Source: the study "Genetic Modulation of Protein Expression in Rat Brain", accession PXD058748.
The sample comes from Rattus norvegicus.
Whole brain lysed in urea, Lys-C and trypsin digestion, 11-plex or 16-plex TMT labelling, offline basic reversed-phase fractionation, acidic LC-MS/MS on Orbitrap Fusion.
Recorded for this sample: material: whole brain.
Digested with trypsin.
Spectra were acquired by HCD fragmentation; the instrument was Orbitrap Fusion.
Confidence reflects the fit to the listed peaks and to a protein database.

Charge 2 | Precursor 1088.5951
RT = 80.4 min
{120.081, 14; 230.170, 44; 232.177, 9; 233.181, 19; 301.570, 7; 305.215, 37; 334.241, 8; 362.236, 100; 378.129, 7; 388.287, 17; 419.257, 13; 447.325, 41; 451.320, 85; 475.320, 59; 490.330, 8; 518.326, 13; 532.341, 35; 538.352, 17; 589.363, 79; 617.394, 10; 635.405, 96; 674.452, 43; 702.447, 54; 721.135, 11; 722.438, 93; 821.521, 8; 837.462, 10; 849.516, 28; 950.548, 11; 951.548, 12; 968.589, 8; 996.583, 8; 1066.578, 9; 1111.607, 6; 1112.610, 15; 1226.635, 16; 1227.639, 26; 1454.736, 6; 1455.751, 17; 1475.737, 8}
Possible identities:
1. (+304.21)-GIGGIFFDDLDSPSK(+304.21): 0.99
Formula: C87[13C]14H156N18[15N]4O30 | Calculated monoisotopic mass: 2175.1709 Da | Mass error: +2.2 ppm | Matched intensity: 80% | Protein: Oxygen-dependent coproporphyrinogen-III oxidase, mitochondrial (Cpox, Q3B7D0) | Precursor neutral mass: 2175.176 Da
Assignments: 120.081 -> imm. F, 305.215 -> cleaved tag, 334.241 -> a1, 362.236 -> b1, 378.129 -> int(FDD), 447.325 -> a2, 451.320 -> y1, 475.320 -> b2, 532.341 -> b3, 538.352 -> y2, 589.363 -> b4, 617.394 -> y3-H2O, 635.405 -> y3, 674.452 -> a5, 702.447 -> b5, 722.438 -> y4, 821.521 -> a6, 837.462 -> y5, 849.516 -> b6, 950.548 -> y6, 951.548 -> y6 iso1, 968.589 -> a7, 996.583 -> b7, 1111.607 -> b8, 1226.635 -> b9, 1454.736 -> b11